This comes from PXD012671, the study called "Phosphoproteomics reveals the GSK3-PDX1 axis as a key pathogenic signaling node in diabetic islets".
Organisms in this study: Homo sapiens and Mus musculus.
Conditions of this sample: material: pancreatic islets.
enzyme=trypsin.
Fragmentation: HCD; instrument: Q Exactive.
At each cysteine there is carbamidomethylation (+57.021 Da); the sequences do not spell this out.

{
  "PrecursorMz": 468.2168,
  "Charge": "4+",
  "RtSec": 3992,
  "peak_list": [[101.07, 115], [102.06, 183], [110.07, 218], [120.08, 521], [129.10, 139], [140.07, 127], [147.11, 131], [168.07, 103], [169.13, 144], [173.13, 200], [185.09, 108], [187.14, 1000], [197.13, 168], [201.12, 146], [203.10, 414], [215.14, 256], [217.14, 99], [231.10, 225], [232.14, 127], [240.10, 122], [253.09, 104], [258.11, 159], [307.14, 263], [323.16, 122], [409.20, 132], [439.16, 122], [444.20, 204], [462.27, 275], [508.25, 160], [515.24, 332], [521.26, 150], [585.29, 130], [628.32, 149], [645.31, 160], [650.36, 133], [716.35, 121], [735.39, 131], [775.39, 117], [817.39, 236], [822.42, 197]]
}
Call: TEGEHDPVTEFIAHCK
Probability: 90%
Alternative assignments: n/a
Modified residues: only the fixed ones | Share of listed intensity explained: 38% | Cleavages seen: 7 of 15 | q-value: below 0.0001 | Protein match: Negative elongation factor C/D (NELFCD, Q8IXH7) | Taxon: Homo sapiens | Order not fixed by the main ion series: T1-E2, G3-E10
Fragment matches: 147.11 is y1 | 307.14 is y2 | 444.20 is y3 | 515.24 is y4 | 628.32 is y5 | 775.39 is y6 | 231.10 is b2 | 129.10 is y1-H2O | 203.10 is a2 | 439.16 is GEHD internal | 102.06 is imm. E | 110.07 is imm. H | 120.08 is imm. F